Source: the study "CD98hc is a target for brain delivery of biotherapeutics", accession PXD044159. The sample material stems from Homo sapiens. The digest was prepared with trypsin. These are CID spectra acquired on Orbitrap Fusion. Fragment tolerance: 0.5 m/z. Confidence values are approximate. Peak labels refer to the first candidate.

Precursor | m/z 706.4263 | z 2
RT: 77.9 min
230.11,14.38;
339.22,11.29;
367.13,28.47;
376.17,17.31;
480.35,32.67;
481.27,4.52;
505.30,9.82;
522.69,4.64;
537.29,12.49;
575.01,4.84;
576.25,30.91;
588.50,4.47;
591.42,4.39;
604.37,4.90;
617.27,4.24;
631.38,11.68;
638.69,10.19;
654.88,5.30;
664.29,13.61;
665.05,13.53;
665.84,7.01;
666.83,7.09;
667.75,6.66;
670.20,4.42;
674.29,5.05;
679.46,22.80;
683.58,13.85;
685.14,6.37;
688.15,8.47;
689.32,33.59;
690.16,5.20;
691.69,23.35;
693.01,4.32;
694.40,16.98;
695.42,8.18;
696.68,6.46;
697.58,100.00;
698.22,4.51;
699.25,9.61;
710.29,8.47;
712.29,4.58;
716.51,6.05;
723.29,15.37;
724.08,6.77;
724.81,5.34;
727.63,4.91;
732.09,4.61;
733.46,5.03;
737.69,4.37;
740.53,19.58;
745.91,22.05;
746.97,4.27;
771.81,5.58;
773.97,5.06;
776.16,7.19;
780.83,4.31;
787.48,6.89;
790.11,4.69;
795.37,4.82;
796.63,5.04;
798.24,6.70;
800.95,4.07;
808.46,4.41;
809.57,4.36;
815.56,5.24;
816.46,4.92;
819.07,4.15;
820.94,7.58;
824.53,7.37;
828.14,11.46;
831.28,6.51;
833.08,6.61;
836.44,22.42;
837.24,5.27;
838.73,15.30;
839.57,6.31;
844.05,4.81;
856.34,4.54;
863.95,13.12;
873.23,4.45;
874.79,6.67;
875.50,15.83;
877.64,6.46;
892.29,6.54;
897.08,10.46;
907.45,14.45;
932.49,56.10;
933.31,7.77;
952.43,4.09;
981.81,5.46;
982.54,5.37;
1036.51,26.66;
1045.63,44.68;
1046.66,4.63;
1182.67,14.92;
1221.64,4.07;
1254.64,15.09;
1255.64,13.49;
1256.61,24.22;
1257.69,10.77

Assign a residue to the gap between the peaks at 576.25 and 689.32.
The two peaks differ by 113.07; this matches leucine or isoleucine (L/I), residue mass 113.08.

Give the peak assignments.
339.22 [a1], 367.13 [b1], 376.17 [y1], 480.35 [b2], 481.27 [b2 isotope], 505.30 [y2], 537.29 [b3], 576.25 [y3], 689.32 [y4], 690.16 [y4 isotope], 697.58 [prec-H2O++], 723.29 [b4], 808.46 [a5], 836.44 [b5], 875.50 [y5], 907.45 [b6], 932.49 [y6], 933.31 [y6 isotope], 1036.51 [b7], 1045.63 [y7], 1046.66 [y7 isotope]

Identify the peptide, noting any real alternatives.
(+229.16)-HLGWLAEK(+229.16), probability 99%